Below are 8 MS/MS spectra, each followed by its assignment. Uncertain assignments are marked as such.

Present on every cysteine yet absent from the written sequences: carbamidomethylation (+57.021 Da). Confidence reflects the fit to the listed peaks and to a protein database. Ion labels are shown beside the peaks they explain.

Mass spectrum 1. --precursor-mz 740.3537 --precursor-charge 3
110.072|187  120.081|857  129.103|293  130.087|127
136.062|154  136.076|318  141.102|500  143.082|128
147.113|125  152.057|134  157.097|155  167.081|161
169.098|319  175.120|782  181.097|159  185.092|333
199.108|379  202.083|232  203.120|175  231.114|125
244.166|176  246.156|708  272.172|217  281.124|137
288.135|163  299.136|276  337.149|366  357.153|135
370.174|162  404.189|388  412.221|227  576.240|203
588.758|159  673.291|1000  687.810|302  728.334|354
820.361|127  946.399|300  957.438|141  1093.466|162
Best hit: unknown

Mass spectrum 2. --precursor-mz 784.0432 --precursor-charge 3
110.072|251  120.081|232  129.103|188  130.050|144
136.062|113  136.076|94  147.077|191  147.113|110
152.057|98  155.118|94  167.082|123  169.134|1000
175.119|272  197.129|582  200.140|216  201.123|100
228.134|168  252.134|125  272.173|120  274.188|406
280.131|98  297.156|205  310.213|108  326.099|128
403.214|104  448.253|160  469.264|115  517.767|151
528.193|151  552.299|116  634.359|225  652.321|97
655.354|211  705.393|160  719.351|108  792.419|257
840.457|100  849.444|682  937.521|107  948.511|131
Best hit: none found

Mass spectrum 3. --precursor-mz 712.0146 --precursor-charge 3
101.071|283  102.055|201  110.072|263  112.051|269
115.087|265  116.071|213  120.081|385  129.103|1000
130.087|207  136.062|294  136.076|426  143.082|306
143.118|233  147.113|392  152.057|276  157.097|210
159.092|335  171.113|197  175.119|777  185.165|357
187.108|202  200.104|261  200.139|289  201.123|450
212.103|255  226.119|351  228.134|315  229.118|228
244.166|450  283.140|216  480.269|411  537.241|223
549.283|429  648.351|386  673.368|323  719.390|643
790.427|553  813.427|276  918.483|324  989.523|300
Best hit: unassigned

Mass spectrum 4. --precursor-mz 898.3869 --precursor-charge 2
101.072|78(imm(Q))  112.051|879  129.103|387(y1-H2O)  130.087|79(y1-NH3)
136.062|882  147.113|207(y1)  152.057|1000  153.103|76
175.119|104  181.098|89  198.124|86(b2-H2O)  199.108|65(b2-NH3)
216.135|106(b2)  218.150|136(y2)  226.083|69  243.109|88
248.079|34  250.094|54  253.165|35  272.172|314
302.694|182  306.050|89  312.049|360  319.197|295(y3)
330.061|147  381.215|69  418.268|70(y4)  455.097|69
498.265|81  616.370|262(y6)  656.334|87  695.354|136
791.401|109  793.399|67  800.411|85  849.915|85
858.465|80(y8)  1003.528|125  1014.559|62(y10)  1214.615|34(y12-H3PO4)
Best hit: KSS(+79.97)TMS(+79.97)GVNQPTVTAK - 40% / KSST(+79.97)MS(+79.97)GVNQPTVTAK - 25% / KSS(+79.97)T(+79.97)MSGVNQPTVTAK - 20% / KS(+79.97)STMS(+79.97)GVNQPTVTAK - 5%
The fragments leave the site open.

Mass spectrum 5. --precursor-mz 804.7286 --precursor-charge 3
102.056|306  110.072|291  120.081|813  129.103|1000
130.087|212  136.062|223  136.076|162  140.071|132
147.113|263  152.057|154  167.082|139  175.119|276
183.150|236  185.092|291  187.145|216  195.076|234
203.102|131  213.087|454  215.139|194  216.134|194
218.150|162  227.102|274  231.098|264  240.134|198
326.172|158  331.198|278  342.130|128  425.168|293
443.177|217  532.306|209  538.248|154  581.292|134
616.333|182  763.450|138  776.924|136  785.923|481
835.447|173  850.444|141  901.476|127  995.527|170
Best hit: unidentified

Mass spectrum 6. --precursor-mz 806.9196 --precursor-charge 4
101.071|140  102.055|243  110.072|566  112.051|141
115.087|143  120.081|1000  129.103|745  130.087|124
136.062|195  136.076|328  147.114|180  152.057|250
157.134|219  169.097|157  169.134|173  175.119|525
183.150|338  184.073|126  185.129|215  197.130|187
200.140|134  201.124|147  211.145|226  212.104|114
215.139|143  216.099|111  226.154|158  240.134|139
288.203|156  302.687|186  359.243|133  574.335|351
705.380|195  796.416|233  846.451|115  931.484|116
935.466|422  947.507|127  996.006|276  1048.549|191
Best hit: none found

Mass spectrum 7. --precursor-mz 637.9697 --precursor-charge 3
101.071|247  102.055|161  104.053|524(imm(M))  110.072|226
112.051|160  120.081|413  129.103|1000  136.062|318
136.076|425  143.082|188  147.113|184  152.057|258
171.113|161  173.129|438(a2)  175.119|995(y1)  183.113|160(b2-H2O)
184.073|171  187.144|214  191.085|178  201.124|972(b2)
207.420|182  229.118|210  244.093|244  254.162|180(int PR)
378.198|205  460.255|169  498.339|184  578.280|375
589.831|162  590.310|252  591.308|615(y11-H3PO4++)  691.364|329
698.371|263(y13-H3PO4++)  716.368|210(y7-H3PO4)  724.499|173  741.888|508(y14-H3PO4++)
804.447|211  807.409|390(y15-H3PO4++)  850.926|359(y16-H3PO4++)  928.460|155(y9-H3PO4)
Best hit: LSMSTIPRPDSSAS(+79.97)LNR - 45% / LSMSTIPRPDSS(+79.97)ASLNR - 35% / LSMSTIPRPDS(+79.97)SASLNR - 20%
The fragments leave the site open.

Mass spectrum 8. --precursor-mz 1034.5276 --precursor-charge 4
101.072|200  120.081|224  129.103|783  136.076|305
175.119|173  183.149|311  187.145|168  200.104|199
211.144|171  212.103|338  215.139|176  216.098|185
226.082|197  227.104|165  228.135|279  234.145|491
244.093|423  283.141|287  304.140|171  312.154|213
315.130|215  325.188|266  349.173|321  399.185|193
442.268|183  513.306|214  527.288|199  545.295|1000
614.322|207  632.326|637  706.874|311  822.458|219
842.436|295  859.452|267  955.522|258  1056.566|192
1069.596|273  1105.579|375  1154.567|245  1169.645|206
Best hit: unknown

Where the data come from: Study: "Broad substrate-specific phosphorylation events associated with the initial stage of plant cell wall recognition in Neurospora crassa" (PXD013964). The sample is from Neurospora crassa. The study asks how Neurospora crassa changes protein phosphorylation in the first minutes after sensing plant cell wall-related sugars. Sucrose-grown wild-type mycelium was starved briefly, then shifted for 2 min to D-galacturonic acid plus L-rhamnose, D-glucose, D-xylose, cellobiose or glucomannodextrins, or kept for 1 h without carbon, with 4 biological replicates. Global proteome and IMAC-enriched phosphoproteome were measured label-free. Which instrument? Q Exactive.